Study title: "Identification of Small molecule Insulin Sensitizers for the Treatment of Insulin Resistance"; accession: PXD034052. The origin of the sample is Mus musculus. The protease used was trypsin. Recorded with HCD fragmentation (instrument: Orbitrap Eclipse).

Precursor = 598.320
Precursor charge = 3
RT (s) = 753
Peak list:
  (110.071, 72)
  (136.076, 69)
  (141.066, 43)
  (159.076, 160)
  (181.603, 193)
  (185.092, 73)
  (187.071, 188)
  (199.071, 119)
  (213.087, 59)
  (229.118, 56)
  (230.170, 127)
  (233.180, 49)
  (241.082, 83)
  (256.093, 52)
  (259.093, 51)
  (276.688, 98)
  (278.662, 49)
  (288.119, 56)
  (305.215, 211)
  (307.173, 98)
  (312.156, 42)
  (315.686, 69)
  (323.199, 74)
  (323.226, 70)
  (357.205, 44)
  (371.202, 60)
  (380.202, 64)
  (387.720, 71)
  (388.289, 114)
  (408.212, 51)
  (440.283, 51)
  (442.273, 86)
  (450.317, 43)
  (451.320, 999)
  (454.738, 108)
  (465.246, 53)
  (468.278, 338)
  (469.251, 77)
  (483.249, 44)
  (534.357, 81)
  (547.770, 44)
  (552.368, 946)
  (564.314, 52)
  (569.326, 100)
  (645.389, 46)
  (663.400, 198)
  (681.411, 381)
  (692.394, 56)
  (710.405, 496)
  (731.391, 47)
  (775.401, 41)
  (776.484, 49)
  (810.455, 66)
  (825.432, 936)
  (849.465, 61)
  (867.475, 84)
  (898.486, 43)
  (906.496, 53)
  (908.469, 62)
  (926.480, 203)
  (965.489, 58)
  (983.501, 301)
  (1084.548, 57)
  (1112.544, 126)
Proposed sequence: (tmtpro)-YEIDTGEETK(tmtpro), probability 99%
Formula: C66[13C]14H127N13[15N]4O28
Calculated mass: 1791.9388 Da
Matched intensity: 74%
Bonds covered: 8 of 9
From protein: Heat shock 70 kDa protein 14 (Hspa14, Q99M31)
Taxon: Mus musculus
Measured neutral mass: 1791.938 Da
Residues the ladder does not order: E2-I3
Peak labels:
* 136.076 = Imm-Y
* 141.066 = int. TG-H2O
* 159.076 = int. TG
* 187.071 = int. GE
* 229.118 = int. ID
* 241.082 = int. EE-H2O
* 259.093 = int. EE
* 276.688 = y2²⁺
* 288.119 = int. TGE
* 305.215 = tag ion
* 440.283 = a1
* 451.320 = y1
* 468.278 = b1
* 534.357 = y2-H2O
* 552.368 = y2
* 569.326 = a2
* 663.400 = y3-H2O
* 681.411 = y3
* 692.394 = b3-H2O
* 710.405 = b3
* 810.455 = y4
* 825.432 = b4
* 849.465 = y5-H2O
* 867.475 = y5
* 898.486 = a5
* 908.469 = b5-H2O
* 926.480 = b5
* 965.489 = b6-H2O
* 983.501 = b6
* 1084.548 = a7
* 1112.544 = b7